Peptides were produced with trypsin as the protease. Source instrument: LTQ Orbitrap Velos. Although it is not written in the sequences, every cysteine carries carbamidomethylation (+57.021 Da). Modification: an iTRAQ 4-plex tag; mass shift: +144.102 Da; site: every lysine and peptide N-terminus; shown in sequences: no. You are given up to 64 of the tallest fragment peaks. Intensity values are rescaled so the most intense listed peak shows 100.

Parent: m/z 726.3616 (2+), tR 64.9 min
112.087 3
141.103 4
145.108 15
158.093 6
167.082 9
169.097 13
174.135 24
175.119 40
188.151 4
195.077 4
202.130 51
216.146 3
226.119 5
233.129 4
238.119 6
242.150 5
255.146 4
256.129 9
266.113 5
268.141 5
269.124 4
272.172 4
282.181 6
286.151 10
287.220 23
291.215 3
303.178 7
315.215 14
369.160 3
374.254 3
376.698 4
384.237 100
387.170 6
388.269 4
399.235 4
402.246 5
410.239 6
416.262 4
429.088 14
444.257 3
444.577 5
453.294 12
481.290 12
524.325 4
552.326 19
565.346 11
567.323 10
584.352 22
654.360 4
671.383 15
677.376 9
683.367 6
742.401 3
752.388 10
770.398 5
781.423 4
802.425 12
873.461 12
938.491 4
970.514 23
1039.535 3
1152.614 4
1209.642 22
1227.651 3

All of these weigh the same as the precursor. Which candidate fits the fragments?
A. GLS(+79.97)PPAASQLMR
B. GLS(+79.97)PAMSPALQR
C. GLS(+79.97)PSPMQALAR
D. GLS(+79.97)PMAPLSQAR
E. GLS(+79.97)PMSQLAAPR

B.

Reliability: 99%
Interpreted peaks:
- imm R-17, 112.087
- internal PA-28, 141.103
- whole tag, 145.108
- y1-17, 158.093
- internal PA, 169.097
- a1, 174.135
- y1, 175.119
- b1, 202.130
- internal SPA-18, 238.119
- internal LQ, 242.150
- internal SPA, 256.129
- internal PAL, 282.181
- y2-17, 286.151
- a2, 287.220
- y2, 303.178
- b2, 315.215
- b3-98, 384.237
- internal PAMS, 387.170
- y3-17, 399.235
- internal PALQ, 410.239
- y3, 416.262
- b4-98, 481.290
- b5-98, 552.326
- y5-17, 567.323
- y5, 584.352
- y6-17, 654.360
- y6, 671.383
- parent-98^2+, 677.376
- b6-98, 683.367
- b7-98, 770.398
- y7, 802.425
- y8, 873.461
- b9-98, 938.491
- y9, 970.514
- y10-98, 1039.535
- y11-98, 1152.614